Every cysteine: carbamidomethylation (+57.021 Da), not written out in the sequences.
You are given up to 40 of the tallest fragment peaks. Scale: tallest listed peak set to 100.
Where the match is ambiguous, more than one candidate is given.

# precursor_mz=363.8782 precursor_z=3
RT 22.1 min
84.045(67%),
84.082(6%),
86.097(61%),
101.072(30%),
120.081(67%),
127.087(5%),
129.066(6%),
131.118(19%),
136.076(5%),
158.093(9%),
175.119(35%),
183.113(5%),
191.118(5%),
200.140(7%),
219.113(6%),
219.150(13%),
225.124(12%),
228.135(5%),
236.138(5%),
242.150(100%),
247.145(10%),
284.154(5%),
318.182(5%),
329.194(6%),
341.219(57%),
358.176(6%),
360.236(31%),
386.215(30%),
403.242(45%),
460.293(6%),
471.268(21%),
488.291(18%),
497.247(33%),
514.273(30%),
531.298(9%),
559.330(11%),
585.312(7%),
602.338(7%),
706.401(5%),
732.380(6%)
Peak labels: y1+ (175.119), y3+ (403.242), y4+ (531.298), y5+ (602.338), b2+ (242.150), b3+ (341.219), b4+ (488.291), b5+ (559.330), y1-NH3+ (158.093), y2-NH3+ (329.194), y3-NH3+ (386.215), y4-NH3+ (514.273), y5-NH3+ (585.312), y6-NH3+ (732.380), b2-NH3+ (225.124), a4+ (460.293), int FA-CO (191.118), int QV-CO (200.140), int FA (219.113), int VF-CO (219.150), int QV (228.135), int VF (247.145), int VFA (318.182), Q-NH3 immonium (84.045), L/I immonium (86.097), Q immonium (101.072), F immonium (120.081)
Potential peptides:
1. LQVFAQGK[Carbamyl]R	90%
Modified residues: carbamylation on K8; Molecular formula: C48H80N16O13; Error: +3.4 ppm; Protein match: Uncharacterized protein (NITINOP_3201, A0A0S4KXT7); Position in protein: 106-114; Species: Candidatus Nitrospira; Measured neutral mass: 1088.613 Da; Residues the ladder does not order: L1-Q2, G7-K8

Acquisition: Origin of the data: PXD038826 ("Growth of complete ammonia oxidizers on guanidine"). Sampled organism(s): Candidatus Nitrospira inopinata. Digestion of the proteins employed trypsin. Mass spectrometer Q Exactive HF, fragmentation HCD.